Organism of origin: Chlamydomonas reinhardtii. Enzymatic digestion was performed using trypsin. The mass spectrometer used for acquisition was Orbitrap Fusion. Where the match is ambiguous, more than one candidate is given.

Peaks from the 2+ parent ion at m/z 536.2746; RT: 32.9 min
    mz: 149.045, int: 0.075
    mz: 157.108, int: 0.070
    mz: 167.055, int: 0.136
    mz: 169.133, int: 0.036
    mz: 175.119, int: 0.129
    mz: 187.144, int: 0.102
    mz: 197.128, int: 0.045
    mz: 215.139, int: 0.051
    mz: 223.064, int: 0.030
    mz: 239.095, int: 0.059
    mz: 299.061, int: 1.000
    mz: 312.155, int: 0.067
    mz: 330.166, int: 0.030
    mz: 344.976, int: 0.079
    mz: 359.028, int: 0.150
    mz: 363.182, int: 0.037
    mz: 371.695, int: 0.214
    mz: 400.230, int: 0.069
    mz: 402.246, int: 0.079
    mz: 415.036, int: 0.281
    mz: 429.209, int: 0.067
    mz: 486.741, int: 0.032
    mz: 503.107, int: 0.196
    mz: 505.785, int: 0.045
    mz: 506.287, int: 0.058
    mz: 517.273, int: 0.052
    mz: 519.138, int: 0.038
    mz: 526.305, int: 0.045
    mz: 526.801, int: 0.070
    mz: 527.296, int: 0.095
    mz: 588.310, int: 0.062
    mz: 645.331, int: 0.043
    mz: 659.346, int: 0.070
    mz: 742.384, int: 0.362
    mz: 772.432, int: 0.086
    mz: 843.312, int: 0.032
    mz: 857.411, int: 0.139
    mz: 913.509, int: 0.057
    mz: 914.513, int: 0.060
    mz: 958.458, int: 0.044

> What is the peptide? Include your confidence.
LTDPQDGVAR
Probability: 0.99

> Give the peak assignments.
175.119 = y(1) | 402.246 = y(4) | 517.273 = y(5) | 645.331 = y(6) | 742.384 = y(7) | 371.695 = y(7)++ | 857.411 = y(8) | 429.209 = y(8)++ | 958.458 = y(9) | 215.139 = b(2) | 330.166 = b(3) | 157.108 = y(1)-H2O | 363.182 = y(7)-NH3++ | 197.128 = b(2)-H2O | 312.155 = b(3)-H2O | 187.144 = a(2)

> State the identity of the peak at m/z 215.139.
Ion b(2) is the peak at m/z 215.139: the first 2 residues (LT), charge 1+.

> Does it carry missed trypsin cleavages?
Zero.